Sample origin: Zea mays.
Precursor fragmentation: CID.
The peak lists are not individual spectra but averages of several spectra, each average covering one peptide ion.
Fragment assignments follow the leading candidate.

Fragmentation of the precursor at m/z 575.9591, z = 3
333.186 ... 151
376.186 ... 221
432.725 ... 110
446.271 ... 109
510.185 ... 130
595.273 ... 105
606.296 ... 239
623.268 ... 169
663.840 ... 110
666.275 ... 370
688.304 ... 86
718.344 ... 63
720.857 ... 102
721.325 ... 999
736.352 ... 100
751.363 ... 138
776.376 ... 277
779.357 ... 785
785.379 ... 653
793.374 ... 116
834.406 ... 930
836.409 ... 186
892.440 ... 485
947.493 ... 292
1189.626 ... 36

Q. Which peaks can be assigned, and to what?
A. 333.186 y2; 446.271 y3; 510.185 internal ENHE; 606.296 y4; 663.840 y10^2; 666.275 b6; 720.857 y11^2; 721.325 y5; 751.363 a7; 776.376 y12-H2O^2; 779.357 b7; 785.379 y12^2; 834.406 y6; 892.440 b8; 947.493 y7

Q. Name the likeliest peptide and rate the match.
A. GVENHEILLDC[Carbamidomethyl]LWK 99%

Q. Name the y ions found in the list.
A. y2, y3, y4, y5, y6, y7, y10, y11 and y12.

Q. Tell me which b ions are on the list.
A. b6, b7 and b8.

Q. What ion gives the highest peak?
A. The ion y5 gives the peak at m/z 721.325; it corresponds to the last 5 residues (DCLWK), charge 1+.

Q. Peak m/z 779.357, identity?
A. The ion at m/z 779.357 is b7, corresponding to the first 7 residues (GVENHEI), charge 1+.